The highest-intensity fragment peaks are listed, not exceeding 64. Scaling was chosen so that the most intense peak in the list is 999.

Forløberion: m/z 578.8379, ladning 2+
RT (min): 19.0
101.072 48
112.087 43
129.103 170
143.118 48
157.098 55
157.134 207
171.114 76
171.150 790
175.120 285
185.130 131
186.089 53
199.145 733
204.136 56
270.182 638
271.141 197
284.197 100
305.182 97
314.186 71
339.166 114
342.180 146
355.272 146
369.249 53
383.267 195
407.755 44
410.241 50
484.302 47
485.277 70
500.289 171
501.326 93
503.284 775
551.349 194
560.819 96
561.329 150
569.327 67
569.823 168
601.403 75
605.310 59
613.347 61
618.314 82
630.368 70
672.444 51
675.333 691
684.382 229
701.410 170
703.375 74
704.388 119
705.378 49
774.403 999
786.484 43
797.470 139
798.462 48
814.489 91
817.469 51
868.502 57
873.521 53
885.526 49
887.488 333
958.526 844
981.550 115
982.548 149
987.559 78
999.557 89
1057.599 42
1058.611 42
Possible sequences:
1) VVAIVGDPTTGK | 99%
Molecular formula: C51H89N13O17
Theoretical neutral mass: 1155.6499 Da
Cleavages seen: 9 of 11
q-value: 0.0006
Observed mass: 1155.661 Da
Peak annotations: 774.40 is y8, 958.53 is y10, 171.15 is a2, 503.28 is y5, 199.15 is b2, 675.33 is y7, 270.18 is b3, 887.49 is y9, 157.13 is int AI-CO, 383.27 is b4, 129.10 is y1-H2O, 355.27 is a4, 185.13 is int AI, 284.20 is int VAI, 305.18 is y3, 618.31 is y6, 171.11 is int VA, 485.28 is y5-H2O, 204.14 is y2, 157.10 is int VG, 143.12 is int VA-CO, 1058.61 is y11 isotope, 1057.60 is y11

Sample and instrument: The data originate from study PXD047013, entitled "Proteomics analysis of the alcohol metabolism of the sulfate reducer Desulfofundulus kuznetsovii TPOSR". The sample was sourced from Desulfofundulus sp. TPOSR. Conditions of this sample: strain: TPOSR (DSM 110707); genome: GCF_011393055.1; material: cells; treatment: lactate (20 mM) as electron donor; time: mid-exponential phase. The digestion used trypsin. Instrument used: Orbitrap Exploris 480. Fragmentation used: HCD.